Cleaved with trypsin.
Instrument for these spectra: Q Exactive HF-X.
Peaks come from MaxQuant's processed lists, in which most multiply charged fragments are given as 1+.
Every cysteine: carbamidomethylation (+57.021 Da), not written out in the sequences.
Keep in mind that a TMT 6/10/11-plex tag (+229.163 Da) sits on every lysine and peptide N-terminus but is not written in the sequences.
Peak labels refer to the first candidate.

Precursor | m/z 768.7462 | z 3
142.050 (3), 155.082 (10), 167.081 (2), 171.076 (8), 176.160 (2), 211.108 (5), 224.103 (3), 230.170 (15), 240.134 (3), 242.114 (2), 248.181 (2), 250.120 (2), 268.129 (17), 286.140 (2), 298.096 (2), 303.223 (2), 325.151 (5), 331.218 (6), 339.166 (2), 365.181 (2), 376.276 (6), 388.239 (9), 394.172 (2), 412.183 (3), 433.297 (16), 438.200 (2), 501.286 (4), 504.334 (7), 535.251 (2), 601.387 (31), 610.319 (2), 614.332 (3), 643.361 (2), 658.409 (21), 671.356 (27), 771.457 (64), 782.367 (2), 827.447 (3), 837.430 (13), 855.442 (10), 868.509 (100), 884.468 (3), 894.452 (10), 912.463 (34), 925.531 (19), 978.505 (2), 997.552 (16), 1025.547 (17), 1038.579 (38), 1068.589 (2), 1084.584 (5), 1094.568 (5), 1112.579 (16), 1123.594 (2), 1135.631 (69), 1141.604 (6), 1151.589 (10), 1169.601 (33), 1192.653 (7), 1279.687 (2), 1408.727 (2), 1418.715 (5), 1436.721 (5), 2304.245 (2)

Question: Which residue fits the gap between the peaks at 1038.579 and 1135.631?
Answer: With a residue mass of 97.053, proline (P) matches the gap of 97.052.

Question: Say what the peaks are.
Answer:
376.276: y1 +K
433.297: y2 +G
504.334: y3 +A
601.387: y4 +P
658.409: y5 +G
771.457: y6 +P(ox)
868.509: y7 +P
925.531: y8 +G
1038.579: y9 +P(ox)
1135.631: y10 +P
1192.653: y11 +G
1279.687: y12 +S
331.218: b1 +T
388.239: b2 +G
501.286: b3 +P(ox)
614.332: b4 +P(ox)
671.356: b5 +G
855.442: b7 +PS
912.463: b8 +G
1025.547: b9 +I
1112.579: b10 +S
1169.601: b11 +G
1436.721: b14 +PP(ox)G
978.505: y20-H2O^2
837.430: b7-H2O
894.452: b8-H2O
1094.568: b10-H2O
1151.589: b11-H2O
1418.715: b14-H2O
303.223: a1
643.361: a5
827.447: a7
884.468: a8
997.552: a9
1084.584: a10
1141.604: a11
1408.727: a14
155.082: internal-GP
171.076: internal-GP(ox)
211.108: internal-PP(ox)
224.103: internal-GPS-H2O
242.114: internal-GPS
268.129: internal-P(ox)GP
325.151: internal-GPP(ox)G
339.166: internal-P(ox)GPA
365.181: internal-PP(ox)GP
412.183: internal-P(ox)GPSG
438.200: internal-P(ox)GPP(ox)G
535.251: internal-PP(ox)GPP(ox)G
230.170: cleaved tag

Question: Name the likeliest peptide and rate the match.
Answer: {"TGP(ox)P(ox)GPSGISGPP(ox)GPP(ox)GPAGK": 0.90}

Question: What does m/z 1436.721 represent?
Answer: At m/z 1436.721 the ion is b14, which denotes the first 14 residues (TGPPGPSGISGPPG), charge 1+.

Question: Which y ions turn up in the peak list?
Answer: y1, y2, y3, y4, y5, y6, y7, y8, y9, y10, y11 and y12.